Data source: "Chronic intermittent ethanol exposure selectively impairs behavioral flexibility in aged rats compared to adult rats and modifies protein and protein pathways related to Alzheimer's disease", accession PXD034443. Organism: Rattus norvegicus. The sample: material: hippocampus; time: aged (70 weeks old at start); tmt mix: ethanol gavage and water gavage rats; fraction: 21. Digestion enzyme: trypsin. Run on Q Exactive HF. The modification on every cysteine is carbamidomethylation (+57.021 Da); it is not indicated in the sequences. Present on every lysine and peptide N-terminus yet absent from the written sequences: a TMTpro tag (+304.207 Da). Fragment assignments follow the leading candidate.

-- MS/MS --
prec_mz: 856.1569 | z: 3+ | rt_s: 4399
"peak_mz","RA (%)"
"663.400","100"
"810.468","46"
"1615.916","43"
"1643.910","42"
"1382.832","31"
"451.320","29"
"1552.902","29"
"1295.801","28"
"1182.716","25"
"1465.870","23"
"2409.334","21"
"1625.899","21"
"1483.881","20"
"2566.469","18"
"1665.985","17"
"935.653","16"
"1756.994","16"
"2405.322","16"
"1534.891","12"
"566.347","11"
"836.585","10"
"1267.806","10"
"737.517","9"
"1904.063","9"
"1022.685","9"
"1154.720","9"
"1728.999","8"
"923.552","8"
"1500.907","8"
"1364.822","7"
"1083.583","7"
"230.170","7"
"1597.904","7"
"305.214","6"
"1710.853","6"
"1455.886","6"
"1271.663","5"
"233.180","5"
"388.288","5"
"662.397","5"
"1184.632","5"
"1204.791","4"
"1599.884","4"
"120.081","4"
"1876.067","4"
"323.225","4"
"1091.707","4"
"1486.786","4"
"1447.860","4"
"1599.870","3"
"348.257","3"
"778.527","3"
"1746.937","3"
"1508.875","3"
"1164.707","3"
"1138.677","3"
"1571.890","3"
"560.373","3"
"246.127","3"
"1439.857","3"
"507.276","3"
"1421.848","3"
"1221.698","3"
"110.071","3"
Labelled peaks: 120.081 imm. F, 305.214 cleaved tag, 451.320 y1, 566.347 y2, 663.400 y3, 737.517 b1, 810.468 y4, 836.585 b2, 923.552 y5, 935.653 b3, 1022.685 b4, 1083.583 y6, 1154.720 a5, 1164.707 b5-H2O, 1182.716 b5, 1184.632 y7, 1267.806 a6, 1271.663 y8, 1295.801 b6, 1364.822 b7-H2O, 1382.832 b7, 1455.886 a8, 1465.870 b8-H2O, 1483.881 b8, 1615.916 a9, 1625.899 b9-H2O, 1643.910 b9, 1728.999 a10, 1756.994 b10, 1876.067 a11, 1904.063 b11, 2566.469 prec
Hits:
1. KVVSCLSTCIFPDK (99%)
Chemical formula: C96[13C]21H195N21[15N]6O31S2
Monoisotopic mass: 2565.4480 Da
Intensity explained: 74%
Cleavages seen: 13 of 13
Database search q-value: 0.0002
Protein match: GDP-L-fucose synthase (Gfus, G3V762)
Observed mass: 2565.449 Da